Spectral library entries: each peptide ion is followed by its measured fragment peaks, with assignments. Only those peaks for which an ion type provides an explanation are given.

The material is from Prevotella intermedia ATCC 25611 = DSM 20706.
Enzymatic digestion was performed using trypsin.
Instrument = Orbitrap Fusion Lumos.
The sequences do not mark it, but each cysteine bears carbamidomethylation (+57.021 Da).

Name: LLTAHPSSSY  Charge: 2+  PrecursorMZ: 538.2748
86.097: 80 (L/I immonium) / 110.072: 13 (H immonium) / 136.077: 27 (Y immonium) / 182.082: 36 (y1) / 199.182: 100 (a2)
215.141: 4 (internal-LT) / 227.177: 28 (b2) / 235.121: 7 (internal-HP) / 269.115: 14 (y2) / 310.154: 32 (internal-TAH)
356.148: 3 (y3) / 359.159: 4 (internal-PSSS) / 423.238: 8 (internal-LTAH) / 508.328: 8 (a5) / 518.313: 6 (b5-H2O)
522.224: 4 (y5-H2O) / 536.324: 12 (b5) / 540.235: 46 (y5) / 659.284: 7 (y6-H2O) / 677.295: 11 (y6)
702.401: 4 (b7-H2O) / 748.332: 7 (y7) / 789.432: 5 (b8-H2O) / 807.444: 4 (b8) / 831.370: 6 (y8-H2O)
849.381: 76 (y8) / 876.465: 11 (b9-H2O) / 894.475: 8 (b9) / 944.454: 5 (y9-H2O) / 962.465: 19 (y9)
Estimated probability: 99%